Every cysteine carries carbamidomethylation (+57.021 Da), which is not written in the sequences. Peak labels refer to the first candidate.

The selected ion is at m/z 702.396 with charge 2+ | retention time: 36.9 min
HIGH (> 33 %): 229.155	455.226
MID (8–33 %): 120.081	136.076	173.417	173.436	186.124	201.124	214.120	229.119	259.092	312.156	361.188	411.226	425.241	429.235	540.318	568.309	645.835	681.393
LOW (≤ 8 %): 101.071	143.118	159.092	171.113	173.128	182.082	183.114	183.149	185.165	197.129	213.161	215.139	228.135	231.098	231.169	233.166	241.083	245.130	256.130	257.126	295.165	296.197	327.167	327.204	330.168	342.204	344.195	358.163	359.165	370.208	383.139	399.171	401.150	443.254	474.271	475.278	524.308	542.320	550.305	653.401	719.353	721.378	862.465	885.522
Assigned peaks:
y1: 182.082
y2: 295.165
y8: 862.465
b2: 229.119
b3: 342.204
b4: 443.254
b5: 542.320
b4-H2O: 425.241
b5-H2O: 524.308
a2: 201.124
immonium Q: 101.071
immonium Y: 136.076
Top hit: IDITVPTGAQIIY (prob. 0.85) / none of these (prob. 0.15)
PTMs: none; Calculated monoisotopic mass: 1402.7708 Da; Explained intensity: 17%; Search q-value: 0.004; Protein: 20 kDa chaperonin, chloroplastic (CPN20, O65282); Protein positions: 113-125; Taxon: Arabidopsis thaliana; Peptide ends: one end was not made by the enzyme

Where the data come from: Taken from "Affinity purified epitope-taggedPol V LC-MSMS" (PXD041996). Taxonomy: Arabidopsis thaliana. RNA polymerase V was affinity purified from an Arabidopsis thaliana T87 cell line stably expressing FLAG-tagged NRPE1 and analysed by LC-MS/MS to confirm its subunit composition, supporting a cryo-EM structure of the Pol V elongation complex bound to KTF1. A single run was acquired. Sample conditions: strain: T87 cell line; material: cultured cells; genotype: stably expressing 3xFLAG-10xHis-NRPE1 and GFP; extract: anti-FLAG affinity purified Pol V complex; medium: JPL3 medium. Proteins were digested with trypsin. Instrument and fragmentation method: Q Exactive, HCD.